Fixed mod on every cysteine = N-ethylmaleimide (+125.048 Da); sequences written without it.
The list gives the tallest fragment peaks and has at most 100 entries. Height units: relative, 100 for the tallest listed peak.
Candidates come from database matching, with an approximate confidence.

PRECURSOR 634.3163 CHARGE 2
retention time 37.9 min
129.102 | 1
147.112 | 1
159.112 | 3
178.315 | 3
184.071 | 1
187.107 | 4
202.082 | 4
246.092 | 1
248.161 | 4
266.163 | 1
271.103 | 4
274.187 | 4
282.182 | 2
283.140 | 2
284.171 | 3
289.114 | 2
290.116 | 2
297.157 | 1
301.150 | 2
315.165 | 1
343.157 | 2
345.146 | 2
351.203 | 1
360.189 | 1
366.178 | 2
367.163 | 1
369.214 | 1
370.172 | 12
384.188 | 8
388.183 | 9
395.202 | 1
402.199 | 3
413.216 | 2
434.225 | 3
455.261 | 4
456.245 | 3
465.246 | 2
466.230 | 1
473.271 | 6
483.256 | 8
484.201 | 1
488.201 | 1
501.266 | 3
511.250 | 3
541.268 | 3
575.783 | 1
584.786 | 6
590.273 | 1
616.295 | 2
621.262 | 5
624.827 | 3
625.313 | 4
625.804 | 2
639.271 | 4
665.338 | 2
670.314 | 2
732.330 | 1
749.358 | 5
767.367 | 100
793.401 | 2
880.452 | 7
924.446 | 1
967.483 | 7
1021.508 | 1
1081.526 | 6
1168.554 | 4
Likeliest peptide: VSNSIPQEEHK
Match probability: 99%
Modifications: none
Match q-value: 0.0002
Cleavage: one end was not made by the enzyme
Peaks accounted for: [(129.10, "y1-H2O"), (147.11, "y1"), (159.11, "a2"), (184.07, "internal SN-H2O"), (187.11, "b2"), (202.08, "internal SN"), (266.16, "y2-H2O"), (271.10, "internal SNS-H2O"), (283.14, "b3-H2O"), (284.17, "y2"), (289.11, "internal SNS"), (297.16, "internal NSI-H2O"), (301.15, "b3"), (315.17, "internal NSI"), (360.19, "a4"), (370.17, "b4-H2O"), (384.19, "y6++"), (388.18, "b4"), (395.20, "y3-H2O"), (402.20, "internal SNSI"), (413.22, "y3"), (473.27, "a5"), (483.26, "b5-H2O"), (484.20, "internal PQEE"), (501.27, "b5"), (541.27, "y9++"), (575.78, "y10-H2O++"), (584.79, "y10++"), (621.26, "internal PQEEH"), (625.31, "p-H2O++"), (625.80, "p-NH3++"), (670.31, "y5"), (749.36, "y6-H2O"), (767.37, "y6"), (880.45, "y7"), (967.48, "y8"), (1081.53, "y9"), (1168.55, "y10")]

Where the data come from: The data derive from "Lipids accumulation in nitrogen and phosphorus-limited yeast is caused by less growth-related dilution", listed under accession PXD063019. Species in the dataset: Yarrowia lipolytica and Rhodotorula toruloides. Conditions of this sample: strain: IFO0880; material: cells; method: label-free data-dependent acquisition, Orbitrap Fusion Lumos. Protein digestion was performed with trypsin. For these spectra the fragmentation method was HCD.